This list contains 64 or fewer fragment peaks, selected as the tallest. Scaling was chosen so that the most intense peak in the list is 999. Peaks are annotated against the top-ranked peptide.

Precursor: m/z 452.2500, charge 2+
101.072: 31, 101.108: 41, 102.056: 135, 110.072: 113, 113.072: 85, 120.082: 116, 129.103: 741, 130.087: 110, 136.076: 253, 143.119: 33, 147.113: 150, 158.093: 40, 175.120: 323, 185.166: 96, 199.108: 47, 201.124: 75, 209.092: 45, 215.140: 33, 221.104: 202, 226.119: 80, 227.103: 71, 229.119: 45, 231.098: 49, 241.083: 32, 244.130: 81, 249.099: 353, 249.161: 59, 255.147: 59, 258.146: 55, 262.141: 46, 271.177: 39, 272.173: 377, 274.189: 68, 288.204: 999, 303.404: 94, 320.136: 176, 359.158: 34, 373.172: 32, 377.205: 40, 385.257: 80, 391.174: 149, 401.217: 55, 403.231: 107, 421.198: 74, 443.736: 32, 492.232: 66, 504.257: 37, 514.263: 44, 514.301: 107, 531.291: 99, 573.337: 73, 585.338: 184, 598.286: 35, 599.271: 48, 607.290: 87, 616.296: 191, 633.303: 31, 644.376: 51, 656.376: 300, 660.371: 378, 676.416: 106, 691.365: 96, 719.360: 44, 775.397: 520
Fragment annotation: y1 175.120 | y2 288.204 | y3 403.231 | y5 573.337 | y6 660.371 | y7 775.397 | b2 244.130 | b6 616.296 | y1-NH3 158.093 | y2-NH3 271.177 | b2-H2O 226.119 | b2-NH3 227.103 | b6-H2O 598.286 | b6-NH3 599.271 | a1 101.108 | p-NH3++ 443.736 | internal SGI 258.146 | internal DSGI 373.172
Rank 1: KDSGIDIR, probability 0.99
Formula: C37H66N12O14
Monoisotopic mass: 902.4821 Da
Mass error: +3.7 ppm
Backbone bonds with an ion: 6 of 7
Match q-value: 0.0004
From protein: Heat shock 70 kDa protein cognate 5 (Hsc70-5, P29845)
Protein positions: 292-299
Observed mass: 902.485 Da
Residues whose order the peaks leave open: G4-I5

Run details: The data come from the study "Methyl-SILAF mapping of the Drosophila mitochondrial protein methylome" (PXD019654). The specimen is from Drosophila melanogaster. Enzymatic digestion was performed using trypsin. Fragmentation used: HCD.